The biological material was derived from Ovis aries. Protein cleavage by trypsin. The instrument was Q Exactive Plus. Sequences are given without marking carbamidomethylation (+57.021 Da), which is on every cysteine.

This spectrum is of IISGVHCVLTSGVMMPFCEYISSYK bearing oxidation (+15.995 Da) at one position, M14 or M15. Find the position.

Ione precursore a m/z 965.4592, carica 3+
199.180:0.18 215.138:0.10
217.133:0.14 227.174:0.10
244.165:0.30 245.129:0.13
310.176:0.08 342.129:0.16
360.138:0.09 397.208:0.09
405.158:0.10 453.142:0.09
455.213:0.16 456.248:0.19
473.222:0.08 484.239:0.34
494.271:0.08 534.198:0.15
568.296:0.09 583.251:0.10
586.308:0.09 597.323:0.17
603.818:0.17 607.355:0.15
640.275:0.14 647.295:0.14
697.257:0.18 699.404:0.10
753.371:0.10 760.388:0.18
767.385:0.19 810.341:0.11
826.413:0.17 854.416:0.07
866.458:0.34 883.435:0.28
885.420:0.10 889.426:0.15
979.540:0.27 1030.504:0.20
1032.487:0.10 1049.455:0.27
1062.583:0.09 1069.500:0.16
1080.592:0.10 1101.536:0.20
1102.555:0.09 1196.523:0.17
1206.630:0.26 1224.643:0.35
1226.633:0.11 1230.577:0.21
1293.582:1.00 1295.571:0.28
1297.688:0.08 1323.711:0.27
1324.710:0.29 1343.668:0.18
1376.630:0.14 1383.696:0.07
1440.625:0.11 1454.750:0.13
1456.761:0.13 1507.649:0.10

Site assignment: M15 (IISGVHCVLTSGVMM[Oxidation]PFCEYISSYK). With the modification on M15 there is a fit to y11 at 1440.625 and b14 at 1454.750; with it on M14 there is not.

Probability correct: 0.98
What each peak is: 310.18 y2, 397.21 y3, 484.24 y4, 597.32 y5, 760.39 y6, 889.43 y7, 1049.46 y8, 1196.52 y9, 1293.58 y10, 647.30 y10(2+), 1440.63 y11, 227.17 b2, 607.36 b6, 767.39 b7, 866.46 b8, 979.54 b9, 1080.59 b10, 1224.64 b12, 1323.71 b13, 1454.75 b14, 1062.58 b10-H2O, 1206.63 b12-H2O, 603.82 b12-H2O(2+), 199.18 a2, 215.14 int(LT), 217.13 int(PF-CO), 245.13 int(PF), 405.16 int(PFC), 453.14 int(CEY), 534.20 int(PFCE), 1324.71 b13 M+1